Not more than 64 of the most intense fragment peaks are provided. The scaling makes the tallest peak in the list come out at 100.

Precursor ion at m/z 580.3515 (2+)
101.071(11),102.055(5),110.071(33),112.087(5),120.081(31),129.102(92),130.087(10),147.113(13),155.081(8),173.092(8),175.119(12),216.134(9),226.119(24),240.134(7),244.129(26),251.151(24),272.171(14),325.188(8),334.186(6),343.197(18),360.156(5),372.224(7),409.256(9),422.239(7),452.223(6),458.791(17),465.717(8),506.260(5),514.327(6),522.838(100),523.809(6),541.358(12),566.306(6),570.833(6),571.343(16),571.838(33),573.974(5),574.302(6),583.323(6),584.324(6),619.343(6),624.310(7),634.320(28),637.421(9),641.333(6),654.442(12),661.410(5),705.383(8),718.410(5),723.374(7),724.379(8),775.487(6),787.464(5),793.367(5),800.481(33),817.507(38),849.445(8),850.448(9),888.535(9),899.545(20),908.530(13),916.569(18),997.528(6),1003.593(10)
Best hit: DKVYLLRPR
Chance of being right: 0.99
Mods: none
Elemental formula: C53H90N16O13
Theoretical neutral mass: 1158.6873 Da
Intensity explained: 50%
Cleavages seen: 7 of 8
Protein: Peptidase U32 (Amuc_1288, B2URM8)
Identified fragments:
- 175.119: y1
- 272.171: y2
- 541.358: y4
- 654.442: y5
- 817.507: y6
- 409.256: y6++
- 916.569: y7
- 458.791: y7++
- 522.838: y8++
- 244.129: b2
- 343.197: b3
- 506.260: b4
- 619.343: b5
- 888.535: b7
- 637.421: y5-NH3
- 800.481: y6-NH3
- 899.545: y7-NH3
- 514.327: y8-NH3++
- 226.119: b2-H2O
- 325.188: b3-H2O
- 216.134: a2
- 571.343: prec-H2O++
- 571.838: prec-NH3++
- 112.087: imm(R-NH3)

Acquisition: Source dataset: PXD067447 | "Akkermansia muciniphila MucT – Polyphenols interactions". Organism of origin: Akkermansia muciniphila ATCC BAA-835. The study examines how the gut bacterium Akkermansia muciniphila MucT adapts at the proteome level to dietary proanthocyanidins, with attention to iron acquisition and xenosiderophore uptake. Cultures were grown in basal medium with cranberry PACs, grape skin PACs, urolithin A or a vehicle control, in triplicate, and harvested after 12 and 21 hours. Recorded for this sample: strain: MucT (ATCC BAA-835); material: cells; medium: basal medium; treatment: vehicle control; time: 12 h. Proteolysis was carried out with trypsin. Fragment spectra were generated by HCD and measured on Orbitrap Exploris 480.